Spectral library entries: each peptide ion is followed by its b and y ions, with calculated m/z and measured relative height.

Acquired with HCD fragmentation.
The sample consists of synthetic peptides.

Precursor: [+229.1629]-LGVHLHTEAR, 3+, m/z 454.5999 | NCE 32
175.119 250 y1
246.156 400 y2
307.156 380 y5^2
318.705 539 b4^2
343.254 50 b1
363.698 100 y6^2
375.199 90 y3
375.247 30 b5^2
400.276 220 b2
432.228 80 y7^2
443.777 70 b6^2
476.246 599 y4
499.344 999 b3
510.273 30 y9^2
558.822 60 b8^2
594.340 30 b9^2
613.305 729 y5
636.403 609 b4
726.389 210 y6
749.487 190 b5
863.448 30 y7

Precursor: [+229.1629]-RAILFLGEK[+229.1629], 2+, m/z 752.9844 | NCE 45
376.276 999 y1
386.271 516 b1
457.308 143 b2
505.318 549 y2
562.340 340 y3
570.393 110 b3
675.424 318 y4
683.477 143 b4
822.492 187 y5
935.576 143 y6
943.629 44 b6
1048.660 44 y7
1119.698 55 y8
1129.693 121 b8

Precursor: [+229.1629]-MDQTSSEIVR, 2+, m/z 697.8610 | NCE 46
175.119 999 y1
274.187 150 y2
302.177 10 y5^2
361.211 230 b1
387.271 230 y3
476.238 729 b2
516.314 40 y4
603.346 70 y5
604.296 340 b3
690.378 80 y6
705.344 190 b4
791.426 50 y7
792.376 180 b5
879.408 190 b6
919.484 200 y8
1008.451 180 b7
1034.511 50 y9

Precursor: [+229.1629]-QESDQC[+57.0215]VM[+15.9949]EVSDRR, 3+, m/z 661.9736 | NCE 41
166.114 979 y2^2
175.119 599 y1
223.627 40 y3^2
267.143 40 y4^2
316.677 120 y5^2
331.220 300 y2
358.229 250 b1
381.199 40 y6^2
446.247 10 y3
487.271 350 b2
533.279 40 y4
574.303 250 b3
632.347 50 y5
648.295 20 y10^2
689.330 999 b4
761.390 30 y6
817.389 539 b5
908.425 10 y7
977.420 290 b6
1076.488 80 b7